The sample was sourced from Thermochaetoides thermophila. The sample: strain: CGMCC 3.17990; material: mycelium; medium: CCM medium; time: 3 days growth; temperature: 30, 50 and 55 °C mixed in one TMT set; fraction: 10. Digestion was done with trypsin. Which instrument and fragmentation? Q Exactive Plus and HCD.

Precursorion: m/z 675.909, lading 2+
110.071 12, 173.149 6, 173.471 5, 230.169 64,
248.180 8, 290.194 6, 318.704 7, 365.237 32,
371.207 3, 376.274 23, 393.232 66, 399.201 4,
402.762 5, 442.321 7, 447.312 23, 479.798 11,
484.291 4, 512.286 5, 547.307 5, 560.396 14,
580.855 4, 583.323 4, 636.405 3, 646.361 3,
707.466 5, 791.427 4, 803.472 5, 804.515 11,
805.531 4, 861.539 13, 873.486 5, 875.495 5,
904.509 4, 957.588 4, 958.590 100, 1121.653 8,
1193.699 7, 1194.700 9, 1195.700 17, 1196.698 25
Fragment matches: 376.274 y1, 447.312 y2, 560.396 y3, 707.466 y4, 804.515 y5, 402.762 y5++, 861.539 y6, 958.590 y7, 479.798 y7++, 393.232 b1, 547.307 b3, 791.427 b5, 904.509 b6, 365.237 a1, 399.201 int. PGPF, 512.286 int. PGPFL, 583.323 int. PGPFLA, 230.169 whole tag
Sequence: (tmt)-YPGPFLAK(tmt)
Reliability: 99%
Bonds covered: 7 of 7; Protein: Uncharacterized protein (CTHT_0020030, G0S382); Protein's organism: Chaetomium thermophilum; Order not shown by the fragments: none